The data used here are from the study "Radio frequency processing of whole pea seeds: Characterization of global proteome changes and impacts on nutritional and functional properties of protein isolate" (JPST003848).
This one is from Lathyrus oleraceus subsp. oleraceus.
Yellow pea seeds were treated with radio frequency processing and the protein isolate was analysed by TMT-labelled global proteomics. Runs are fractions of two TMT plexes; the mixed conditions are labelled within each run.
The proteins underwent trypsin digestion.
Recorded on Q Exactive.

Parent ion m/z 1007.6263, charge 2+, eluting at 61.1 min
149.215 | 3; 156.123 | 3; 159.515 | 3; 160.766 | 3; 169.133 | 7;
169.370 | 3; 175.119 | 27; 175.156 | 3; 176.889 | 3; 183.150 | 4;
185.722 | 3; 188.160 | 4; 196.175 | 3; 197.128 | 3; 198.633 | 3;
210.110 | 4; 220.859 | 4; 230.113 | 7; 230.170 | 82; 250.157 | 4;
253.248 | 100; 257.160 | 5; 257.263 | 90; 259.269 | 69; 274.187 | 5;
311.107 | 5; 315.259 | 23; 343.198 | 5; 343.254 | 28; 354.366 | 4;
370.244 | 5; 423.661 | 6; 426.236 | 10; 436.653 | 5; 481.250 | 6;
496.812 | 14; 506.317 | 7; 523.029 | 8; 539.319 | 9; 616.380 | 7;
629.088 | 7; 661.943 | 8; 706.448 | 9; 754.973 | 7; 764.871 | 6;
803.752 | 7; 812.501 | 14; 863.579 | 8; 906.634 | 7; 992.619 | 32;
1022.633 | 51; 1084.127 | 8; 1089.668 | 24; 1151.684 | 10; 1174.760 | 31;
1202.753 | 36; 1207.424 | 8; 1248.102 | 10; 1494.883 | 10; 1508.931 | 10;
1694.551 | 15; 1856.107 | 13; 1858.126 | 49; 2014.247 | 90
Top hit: [+229.1629]-LYK[+229.1629]EPIPVTQLVR
Reliability: very high, 99%
Modified residues: a TMT 6/10/11-plex tag on the N-terminus and a TMT 6/10/11-plex tag on K3
Chemical formula: C89[13C]8H162N20[15N]2O23
Calculated monoisotopic mass: 2013.2392 Da
Mass error: -0.6 ppm
Bond coverage: 9 of 12
Protein: Proteasome subunit alpha type (KIW84_010262, A0A9D4YJD4)
Taxon: Pisum sativum
Observed mass: 2013.238 Da
Residues the ladder does not order: P7-V8, T9-L11
Labelled peaks:
- y1, 175.119
- tag ion, 230.170
- y2-NH3, 257.160
- y2, 274.187
- a1, 315.259
- int(TQL), 343.198
- b1, 343.254
- y3-NH3, 370.244
- int(PVTQ), 426.236
- b2, 506.317
- int(PVTQL), 539.319
- y5, 616.380
- y11^2, 754.973
- y7, 812.501
- b3, 863.579
- b4, 992.619
- y9, 1022.633
- b5, 1089.668
- y10, 1151.684
- a6, 1174.760
- b6, 1202.753
- y11, 1508.931
- precursor, 2014.247